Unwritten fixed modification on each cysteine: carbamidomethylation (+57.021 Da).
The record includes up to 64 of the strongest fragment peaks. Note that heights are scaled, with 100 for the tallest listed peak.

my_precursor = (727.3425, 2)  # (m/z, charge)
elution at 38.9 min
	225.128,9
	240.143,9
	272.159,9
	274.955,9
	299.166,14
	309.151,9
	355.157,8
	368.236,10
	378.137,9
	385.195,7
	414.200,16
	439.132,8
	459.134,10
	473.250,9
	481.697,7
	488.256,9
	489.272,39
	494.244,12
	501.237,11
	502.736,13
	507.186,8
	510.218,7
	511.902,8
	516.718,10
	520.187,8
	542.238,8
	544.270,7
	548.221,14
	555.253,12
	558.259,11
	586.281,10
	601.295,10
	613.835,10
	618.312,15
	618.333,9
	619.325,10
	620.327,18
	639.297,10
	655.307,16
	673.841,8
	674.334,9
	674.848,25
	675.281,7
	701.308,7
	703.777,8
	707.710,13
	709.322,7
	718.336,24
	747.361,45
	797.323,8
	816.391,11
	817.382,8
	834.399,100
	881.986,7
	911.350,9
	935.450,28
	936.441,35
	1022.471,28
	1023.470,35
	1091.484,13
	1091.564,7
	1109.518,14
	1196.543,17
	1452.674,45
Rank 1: SGLSSSTSEESLNR, confident, 99%
Mods: none; Formula: C56H96N18O27; Monoisotopic mass: 1452.6692 Da; Precursor error: +0.8 ppm; Cleavages seen: 9 of 13; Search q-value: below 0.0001; Source protein: Nucleus-vacuole junction protein 2 (nvj2, O94464); Protein positions: 466-479; Taxon: Schizosaccharomyces pombe; Measured neutral mass: 1452.670 Da
Fragment matches: 489.272 y4+, 618.312 y5+ +E, 747.361 y6+ +E, 834.399 y7+ +S, 935.450 y8+ +T, 1022.471 y9+ +S, 1109.518 y10+ +S, 555.253 y10++, 1196.543 y11+ +S, 655.307 y12++ +L, 601.295 y5-NH3+, 816.391 y7-H2O+, 817.382 y7-NH3+, 502.736 y9-H2O++, 1091.484 y10-H2O+, 414.200 b5-H2O+, 501.237 b6-H2O+, 718.336 p-H2O++, 1023.470 y9+ iso1

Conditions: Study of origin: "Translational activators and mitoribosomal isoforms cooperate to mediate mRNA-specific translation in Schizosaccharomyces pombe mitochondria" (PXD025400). Sample origin: Schizosaccharomyces pombe 927. The sample: material: mitochondria; extract: anti-cMyc immunoprecipitate. Proteolysis was carried out with trypsin. For these measurements the instrument was timsTOF Pro.